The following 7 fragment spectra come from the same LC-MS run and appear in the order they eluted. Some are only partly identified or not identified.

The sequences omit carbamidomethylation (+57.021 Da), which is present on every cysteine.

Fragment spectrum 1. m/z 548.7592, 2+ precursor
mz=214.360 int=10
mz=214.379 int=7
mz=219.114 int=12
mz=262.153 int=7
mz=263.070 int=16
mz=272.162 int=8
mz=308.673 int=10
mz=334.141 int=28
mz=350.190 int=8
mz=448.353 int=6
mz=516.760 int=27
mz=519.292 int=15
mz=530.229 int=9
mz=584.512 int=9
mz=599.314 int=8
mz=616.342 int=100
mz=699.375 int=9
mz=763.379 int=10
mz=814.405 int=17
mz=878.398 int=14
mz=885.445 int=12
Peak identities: [(262.153, "y2"), (519.292, "y4"), (616.342, "y5"), (308.673, "y5++"), (763.379, "y6"), (878.398, "y7"), (219.114, "b2"), (334.141, "b3"), (599.314, "y5-NH3"), (814.405, "y7-CH4SO"), (885.445, "y8-CH4SO"), (516.760, "precursor-CH4SO++"), (263.070, "internal-DM(ox)")]
Candidate: FADM(ox)PGK(lac)SR
Conf.: favoured
Also possible: none
Precursor neutral mass: 1095.504 Da

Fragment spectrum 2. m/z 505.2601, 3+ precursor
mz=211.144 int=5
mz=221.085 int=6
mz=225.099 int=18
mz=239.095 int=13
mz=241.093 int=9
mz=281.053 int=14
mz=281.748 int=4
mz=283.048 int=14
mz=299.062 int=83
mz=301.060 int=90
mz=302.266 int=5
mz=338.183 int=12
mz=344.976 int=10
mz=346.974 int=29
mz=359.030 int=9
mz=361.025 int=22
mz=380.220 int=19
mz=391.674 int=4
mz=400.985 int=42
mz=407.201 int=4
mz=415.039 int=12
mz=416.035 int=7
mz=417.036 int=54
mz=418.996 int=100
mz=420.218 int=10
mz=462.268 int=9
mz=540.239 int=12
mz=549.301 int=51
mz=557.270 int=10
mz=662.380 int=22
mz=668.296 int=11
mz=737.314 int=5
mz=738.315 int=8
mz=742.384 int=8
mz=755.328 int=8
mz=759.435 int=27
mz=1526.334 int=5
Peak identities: [(462.268, "y3"), (549.301, "y4"), (662.380, "y5"), (759.435, "y6"), (380.220, "y6++"), (225.099, "b2"), (338.183, "b3"), (540.239, "b5"), (668.296, "b6"), (755.328, "b7"), (407.201, "b4-H2O"), (737.314, "b7-H2O"), (738.315, "b7-NH3")]
Candidate: SHISDQSPLSSK(lac)R
Conf.: favoured
Also possible: none
Precursor neutral mass: 1512.758 Da

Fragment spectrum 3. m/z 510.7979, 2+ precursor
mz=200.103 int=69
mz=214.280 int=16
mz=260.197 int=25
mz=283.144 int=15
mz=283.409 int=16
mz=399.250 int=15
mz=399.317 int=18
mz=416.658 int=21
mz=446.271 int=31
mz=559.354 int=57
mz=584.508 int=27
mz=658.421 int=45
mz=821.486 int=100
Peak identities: [(446.271, "y3"), (559.354, "y4"), (658.421, "y5"), (821.486, "y6"), (200.103, "b2")]
Candidate: AQYVLAK(lac)R
Conf.: probable
Also possible: none
PTMs: lactylation on K7; Explained intensity: 66%; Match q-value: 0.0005; Precursor neutral mass: 1019.581 Da; Order taken from the database: A1-Q2, A6-R8

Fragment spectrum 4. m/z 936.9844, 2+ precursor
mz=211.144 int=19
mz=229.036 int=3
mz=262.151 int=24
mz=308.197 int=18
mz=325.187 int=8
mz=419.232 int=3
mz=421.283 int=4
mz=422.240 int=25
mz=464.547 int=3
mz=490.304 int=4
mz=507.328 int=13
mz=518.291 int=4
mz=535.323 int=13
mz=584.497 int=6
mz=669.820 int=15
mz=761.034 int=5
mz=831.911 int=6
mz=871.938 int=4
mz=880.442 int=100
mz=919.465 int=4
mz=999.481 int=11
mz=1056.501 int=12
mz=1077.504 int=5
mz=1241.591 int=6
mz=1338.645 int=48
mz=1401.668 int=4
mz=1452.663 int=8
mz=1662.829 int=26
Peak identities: [(262.151, "y2"), (999.481, "y9"), (1056.501, "y10"), (1241.591, "y12"), (1338.645, "y13"), (669.820, "y13++"), (1452.663, "y14"), (1662.829, "y16"), (831.911, "y16++"), (880.442, "y17++"), (211.144, "b2"), (308.197, "b3"), (421.283, "b4"), (535.323, "b5"), (871.938, "y17-NH3++"), (518.291, "b5-NH3"), (507.328, "a5"), (325.187, "internal-PLN"), (422.240, "internal-PPLN")]
Candidate: IPPLNPGQGPGPNK(lac)GDSR
Conf.: probable
Also possible: none
PTMs: lactylation on K14; Explained intensity: 91%; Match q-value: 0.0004; Precursor neutral mass: 1871.954 Da; Order taken from the database: G7-Q8, P10-D16, S17-R18

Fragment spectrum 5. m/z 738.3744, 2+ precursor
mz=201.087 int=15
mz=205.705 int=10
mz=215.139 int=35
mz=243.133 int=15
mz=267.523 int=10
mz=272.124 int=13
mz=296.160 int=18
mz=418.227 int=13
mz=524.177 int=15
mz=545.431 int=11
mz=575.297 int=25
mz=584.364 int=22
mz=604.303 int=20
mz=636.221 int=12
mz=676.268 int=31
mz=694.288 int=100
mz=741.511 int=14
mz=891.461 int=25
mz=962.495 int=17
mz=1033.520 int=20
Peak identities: [(418.227, "y4"), (604.303, "y5"), (891.461, "y7"), (962.495, "y8"), (1033.520, "y9"), (243.133, "b2"), (296.160, "b3-H2O"), (215.139, "a2"), (272.124, "internal-AEA")]
Candidate: ELAEAASK(lac)WAAEK
Conf.: probable
Also possible: none
PTMs: lactylation on K8; Explained intensity: 40%; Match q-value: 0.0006; Precursor neutral mass: 1474.734 Da; Order taken from the database: E1-L2, A3-E4, S7-K8, A10-K13

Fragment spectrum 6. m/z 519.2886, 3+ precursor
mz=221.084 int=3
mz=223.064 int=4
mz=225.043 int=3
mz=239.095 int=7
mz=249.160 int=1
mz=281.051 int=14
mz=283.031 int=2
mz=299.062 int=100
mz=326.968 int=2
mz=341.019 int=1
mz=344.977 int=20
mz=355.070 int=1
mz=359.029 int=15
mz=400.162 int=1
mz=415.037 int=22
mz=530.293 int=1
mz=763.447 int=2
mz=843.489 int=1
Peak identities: [(530.293, "y5"), (843.489, "y7")]
Candidate: SIFDHIK(lac)LPQASK
Conf.: outside chance
Also possible: none
Precursor neutral mass: 1554.844 Da

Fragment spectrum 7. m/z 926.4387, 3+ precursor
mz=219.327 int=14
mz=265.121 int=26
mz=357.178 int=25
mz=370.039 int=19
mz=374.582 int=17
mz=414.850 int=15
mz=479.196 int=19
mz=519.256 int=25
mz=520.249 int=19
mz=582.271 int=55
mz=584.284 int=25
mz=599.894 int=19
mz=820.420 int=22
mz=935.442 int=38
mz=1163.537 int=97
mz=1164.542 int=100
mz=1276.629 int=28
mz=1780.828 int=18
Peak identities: [(519.256, "y4"), (820.420, "y6"), (935.442, "y7"), (1163.537, "y9"), (582.271, "y9++"), (1276.629, "y10"), (479.196, "b4-H2O"), (265.121, "a2"), (357.178, "internal-IEN"), (1164.542, "y9 13C")]
Candidate: EYFGAFGEIENIELPMDTK(lac)TNER selected as M+2
Conf.: uncertain
Also possible: none
Precursor neutral mass: 2776.294 Da (M+2 peak)

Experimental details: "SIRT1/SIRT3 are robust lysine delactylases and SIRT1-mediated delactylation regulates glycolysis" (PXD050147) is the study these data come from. Sample: Homo sapiens. Proteolysis was carried out with trypsin. Recorded with HCD fragmentation (instrument: Q Exactive HF).